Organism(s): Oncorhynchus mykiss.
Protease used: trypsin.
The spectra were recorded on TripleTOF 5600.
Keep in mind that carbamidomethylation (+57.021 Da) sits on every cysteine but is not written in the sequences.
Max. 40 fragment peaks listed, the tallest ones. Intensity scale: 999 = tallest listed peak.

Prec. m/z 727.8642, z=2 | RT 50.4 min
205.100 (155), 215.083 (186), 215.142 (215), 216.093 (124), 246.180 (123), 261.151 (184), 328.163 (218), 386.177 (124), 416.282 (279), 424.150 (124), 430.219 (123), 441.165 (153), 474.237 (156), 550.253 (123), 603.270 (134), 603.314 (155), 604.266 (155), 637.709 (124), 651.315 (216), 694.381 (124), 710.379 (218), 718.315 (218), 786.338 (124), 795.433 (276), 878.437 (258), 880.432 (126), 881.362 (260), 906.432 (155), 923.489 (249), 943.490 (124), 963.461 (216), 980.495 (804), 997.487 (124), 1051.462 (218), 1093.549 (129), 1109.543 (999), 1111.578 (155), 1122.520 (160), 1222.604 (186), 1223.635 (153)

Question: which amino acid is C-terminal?
K, that is, lysine.

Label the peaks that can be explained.
246.18 (y2+ +VK), 416.28 (y4+ +GI), 694.38 (y6+ +YD), 795.43 (y7+ +T), 923.49 (y8+ +Q), 980.50 (y9+ +G), 1109.54 (y10+ +E), 963.46 (y9-NH3+), 603.31 (y11-NH3++), 215.08 (b2-H2O+), 328.16 (b3-H2O+), 205.10 (a2+)

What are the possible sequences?
MTIEGQTYDGIVK, 99%

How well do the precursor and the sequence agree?
Theory gives m/z 727.8634; the error is then +1.1 ppm.